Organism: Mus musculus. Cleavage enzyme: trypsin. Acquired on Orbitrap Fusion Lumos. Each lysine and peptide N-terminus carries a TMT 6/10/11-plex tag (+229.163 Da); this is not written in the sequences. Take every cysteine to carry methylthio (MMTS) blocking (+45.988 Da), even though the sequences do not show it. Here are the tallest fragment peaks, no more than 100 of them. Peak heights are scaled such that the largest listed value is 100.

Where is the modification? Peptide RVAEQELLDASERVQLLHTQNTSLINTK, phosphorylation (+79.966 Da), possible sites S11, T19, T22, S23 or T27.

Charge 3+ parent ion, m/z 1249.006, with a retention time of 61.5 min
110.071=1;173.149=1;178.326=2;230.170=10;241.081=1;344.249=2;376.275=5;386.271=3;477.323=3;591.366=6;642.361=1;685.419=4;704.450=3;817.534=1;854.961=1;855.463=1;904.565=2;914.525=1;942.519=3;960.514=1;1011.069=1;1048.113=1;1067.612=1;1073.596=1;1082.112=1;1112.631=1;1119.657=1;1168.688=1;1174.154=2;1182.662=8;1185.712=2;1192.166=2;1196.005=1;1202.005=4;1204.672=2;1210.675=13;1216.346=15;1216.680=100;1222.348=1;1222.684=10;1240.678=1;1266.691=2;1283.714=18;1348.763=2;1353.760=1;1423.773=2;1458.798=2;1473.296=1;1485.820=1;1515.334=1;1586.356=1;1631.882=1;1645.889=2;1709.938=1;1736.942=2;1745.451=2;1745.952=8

The modification sits at S11, so the peptide is RVAEQELLDAS[Phospho]ERVQLLHTQNTSLINTK. Agreement with y(16)²⁺ at 1048.113, y(17)²⁺ at 1112.631 and y(10) at 1348.763 is found for S11 but not for T19. Placement on S11 fits y(16)²⁺ at 1048.113, y(8) at 1119.657 and y(10) at 1348.763; placement on T22 does not. The observation of y(6) at 904.565, y(16)²⁺ at 1048.113 and y(10) at 1348.763 is consistent with S11 and inconsistent with S23.

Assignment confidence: 0.99
Peak identities: b(9) 1283.71, precursor-H3PO4³⁺ 1216.35, intact tag 230.17, y(19)-H3PO4²⁺ 1182.66, y(3) 591.37, y(1) 376.28, b(4) 685.42, y(2) 477.32, y(4) 704.45, b(1) 386.27, b(6) 942.52, b(9)-NH3 1266.69, y(10) 1348.76, b(11)-H3PO4 1423.77, y(6) 904.57, y(16)²⁺ 1048.11, b(8) 1168.69, Imm-H 110.07, y(8) 1119.66, b(13)-H3PO4²⁺ iso1 855.46, y(5) 817.53, y(17)²⁺ 1112.63, b(9)²⁺ 642.36, b(13)-H3PO4²⁺ 854.96, a(6) 914.53, y(11) 1485.82